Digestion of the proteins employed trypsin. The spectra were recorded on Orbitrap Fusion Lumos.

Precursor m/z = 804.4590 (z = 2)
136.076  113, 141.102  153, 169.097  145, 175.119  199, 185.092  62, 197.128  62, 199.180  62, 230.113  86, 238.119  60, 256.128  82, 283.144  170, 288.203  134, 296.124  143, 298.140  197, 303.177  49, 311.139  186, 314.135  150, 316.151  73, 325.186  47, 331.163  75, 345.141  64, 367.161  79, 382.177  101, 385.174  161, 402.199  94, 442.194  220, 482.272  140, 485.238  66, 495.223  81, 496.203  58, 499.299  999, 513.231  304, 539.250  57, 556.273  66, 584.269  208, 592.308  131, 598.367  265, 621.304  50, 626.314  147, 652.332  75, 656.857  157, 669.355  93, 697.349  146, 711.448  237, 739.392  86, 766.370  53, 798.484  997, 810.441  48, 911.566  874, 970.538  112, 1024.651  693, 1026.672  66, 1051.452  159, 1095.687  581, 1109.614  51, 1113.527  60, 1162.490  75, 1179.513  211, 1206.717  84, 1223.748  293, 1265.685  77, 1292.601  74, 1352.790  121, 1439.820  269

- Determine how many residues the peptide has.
  15 amino acid residues.

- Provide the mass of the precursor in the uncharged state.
  Taking the proton mass 1.00728 off the m/z and then multiplying by 2 gives 1606.903 Da.

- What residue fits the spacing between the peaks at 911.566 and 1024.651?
  The gap is 113.085, which matches leucine or isoleucine (L/I), residue mass 113.084.

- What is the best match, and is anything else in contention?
  APSEQALLSLVPVQR
Confidence: confident, 99%
Close rivals: none in contention

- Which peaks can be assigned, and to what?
  141.102  a2
169.097  b2
175.119  y1
185.092  int. PS
197.128  int. VP
238.119  b3-18
256.128  b3
296.124  int. PSE-18
303.177  y2
314.135  int. PSE
325.186  int. PVQ
345.141  int. SEQ
367.161  b4-18
385.174  b4
442.194  int. PSEQ
482.272  y4-17
485.238  a5
495.223  b5-18
496.203  b5-17
499.299  y4
513.231  b5
556.273  a6
584.269  b6
598.367  y5
626.314  int. PSEQAL
669.355  a7
697.349  b7
711.448  y6
798.484  y7
810.441  b8
911.566  y8
1024.651  y9
1095.687  y10
1109.614  b11
1206.717  y11-17
1223.748  y11
1352.790  y12
1439.820  y13

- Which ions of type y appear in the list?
  y1, y2, y4, y5, y6, y7, y8, y9, y10, y11, y12 and y13.